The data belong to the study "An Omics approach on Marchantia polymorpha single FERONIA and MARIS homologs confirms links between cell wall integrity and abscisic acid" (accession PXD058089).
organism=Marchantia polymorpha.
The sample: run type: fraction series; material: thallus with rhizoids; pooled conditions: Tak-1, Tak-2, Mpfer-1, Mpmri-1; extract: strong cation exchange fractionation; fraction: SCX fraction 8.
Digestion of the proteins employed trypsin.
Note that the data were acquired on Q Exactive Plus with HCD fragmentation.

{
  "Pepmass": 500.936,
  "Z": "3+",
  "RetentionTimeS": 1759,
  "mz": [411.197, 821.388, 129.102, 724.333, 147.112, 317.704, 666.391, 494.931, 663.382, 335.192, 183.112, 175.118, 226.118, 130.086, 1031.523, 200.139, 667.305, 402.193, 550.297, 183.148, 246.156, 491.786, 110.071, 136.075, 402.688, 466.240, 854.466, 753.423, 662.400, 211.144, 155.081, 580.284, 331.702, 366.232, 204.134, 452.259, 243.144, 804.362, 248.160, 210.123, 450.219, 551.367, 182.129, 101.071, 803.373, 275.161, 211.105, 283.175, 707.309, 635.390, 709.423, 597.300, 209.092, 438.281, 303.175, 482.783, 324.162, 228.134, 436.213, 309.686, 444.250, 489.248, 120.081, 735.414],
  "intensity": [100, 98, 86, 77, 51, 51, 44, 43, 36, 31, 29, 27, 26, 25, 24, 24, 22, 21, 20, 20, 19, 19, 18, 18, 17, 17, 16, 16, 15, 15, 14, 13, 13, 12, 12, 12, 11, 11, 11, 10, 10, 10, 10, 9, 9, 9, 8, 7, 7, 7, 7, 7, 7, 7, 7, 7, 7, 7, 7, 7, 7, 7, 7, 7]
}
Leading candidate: QVNKPLPGSNYQR
Reliability: high, 99%
Modifications: none
Calculated monoisotopic mass: 1499.7845 Da
Intensity explained: 54%
Bond coverage: 8 of 12
Source protein: Phospholipase D (AXG93_104s1030, A0A176WTE8)
Residues: 756-768
Neutral mass: 1499.786 Da
Order taken from the database: Q1-V2, N3-K4, P5-L6, G8-S9
Peak assignments: 101.071: a1, 136.075: imm. Y, 155.081: internal PG, 175.118: y1, 183.148: internal PL-CO, 200.139: a2, 210.123: b2-H2O, 211.105: b2-NH3, 211.144: internal PL, 228.134: b2, 243.144: internal NK, 275.161: b5-H2O 2+, 303.175: y2, 324.162: b3-H2O, 331.702: b6-H2O 2+, 402.193: y7-H2O 2+, 402.688: y7-NH3 2+, 411.197: y7 2+, 452.259: b4-H2O, 466.240: y3, 494.931: precursor-H2O 3+, 550.297: b5-NH3, 580.284: y4, 662.400: b6-H2O, 663.382: b6-NH3, 707.309: y6-NH3, 724.333: y6, 803.373: y7-H2O, 804.362: y7-NH3, 821.388: y7, 1031.523: y9
Likely co-fragmented peptide: RLPAIDSTK, 2+, precursor 500.79. Ions: 147.112: y1, 248.160: y2, 335.192: y3, 438.281: b4, 450.219: y4, 551.367: b5, 666.391: b6, 753.423: b7, 854.466: b8